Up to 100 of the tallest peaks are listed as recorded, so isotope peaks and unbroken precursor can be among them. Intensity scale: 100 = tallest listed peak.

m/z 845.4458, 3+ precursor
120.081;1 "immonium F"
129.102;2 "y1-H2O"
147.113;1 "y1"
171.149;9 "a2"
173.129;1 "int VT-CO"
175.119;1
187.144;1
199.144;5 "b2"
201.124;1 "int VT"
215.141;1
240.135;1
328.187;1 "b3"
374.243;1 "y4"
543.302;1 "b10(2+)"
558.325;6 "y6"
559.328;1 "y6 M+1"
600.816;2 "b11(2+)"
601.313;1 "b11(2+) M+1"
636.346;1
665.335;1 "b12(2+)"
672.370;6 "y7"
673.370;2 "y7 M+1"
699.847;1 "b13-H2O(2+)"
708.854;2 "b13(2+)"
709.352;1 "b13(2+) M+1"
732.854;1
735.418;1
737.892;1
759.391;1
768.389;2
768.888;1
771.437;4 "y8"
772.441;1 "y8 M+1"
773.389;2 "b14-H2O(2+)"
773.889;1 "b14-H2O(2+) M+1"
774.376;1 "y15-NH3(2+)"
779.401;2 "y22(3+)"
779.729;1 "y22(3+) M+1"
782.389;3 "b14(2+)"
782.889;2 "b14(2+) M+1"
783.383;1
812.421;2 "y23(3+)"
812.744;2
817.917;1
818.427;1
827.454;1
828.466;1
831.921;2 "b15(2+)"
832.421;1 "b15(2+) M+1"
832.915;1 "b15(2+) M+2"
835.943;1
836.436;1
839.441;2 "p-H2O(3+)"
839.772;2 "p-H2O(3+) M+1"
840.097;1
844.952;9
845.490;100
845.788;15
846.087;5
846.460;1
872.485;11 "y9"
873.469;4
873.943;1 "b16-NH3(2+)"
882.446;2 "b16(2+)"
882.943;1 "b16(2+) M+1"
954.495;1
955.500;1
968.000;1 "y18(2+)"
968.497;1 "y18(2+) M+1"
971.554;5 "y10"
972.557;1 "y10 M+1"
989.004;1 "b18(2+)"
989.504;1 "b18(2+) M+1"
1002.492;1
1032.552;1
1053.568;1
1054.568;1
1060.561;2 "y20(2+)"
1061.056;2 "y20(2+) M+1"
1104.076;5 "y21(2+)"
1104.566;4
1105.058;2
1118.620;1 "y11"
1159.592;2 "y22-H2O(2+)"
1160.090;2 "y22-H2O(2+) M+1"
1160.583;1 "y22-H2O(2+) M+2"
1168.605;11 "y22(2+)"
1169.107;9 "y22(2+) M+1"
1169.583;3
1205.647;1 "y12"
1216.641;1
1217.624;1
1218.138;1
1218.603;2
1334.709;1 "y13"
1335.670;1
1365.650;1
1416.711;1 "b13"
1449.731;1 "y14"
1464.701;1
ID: VVESGKTRIDDESFVTVNPSGGLK [99%]
Modified residues: none; Molecular formula: C109H180N30O39; Monoisotopic mass: 2533.3024 Da; Bonds covered: 16 of 23; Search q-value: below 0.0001; Source protein: Acetyl-CoA C-acetyltransferase (MMP1212, Q6LXY2); Location: 309-332; Species: Methanococcus maripaludis

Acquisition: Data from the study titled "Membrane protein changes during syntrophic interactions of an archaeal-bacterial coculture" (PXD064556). Species listed for the study: Nitratidesulfovibrio vulgaris str. Hildenborough and Methanococcus maripaludis S2. The study examines how membrane proteins change when the methanogenic archaeon Methanococcus maripaludis grows in syntrophic coculture with the bacterium Desulfovibrio vulgaris. Monocultures of each partner and cocultures were grown anaerobically in CCMA medium to stationary phase, in 5 biological replicates each, and analysed by label-free proteomics. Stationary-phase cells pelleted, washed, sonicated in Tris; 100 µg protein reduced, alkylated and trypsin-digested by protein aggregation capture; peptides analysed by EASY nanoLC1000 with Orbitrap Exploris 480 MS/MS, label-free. Sample details: treatment: monoculture; material: whole cells; medium: CCMA medium, anaerobic, 37 °C; time: stationary phase. Proteolysis was carried out with trypsin. Mass spectrometer Orbitrap Exploris 480, fragmentation HCD.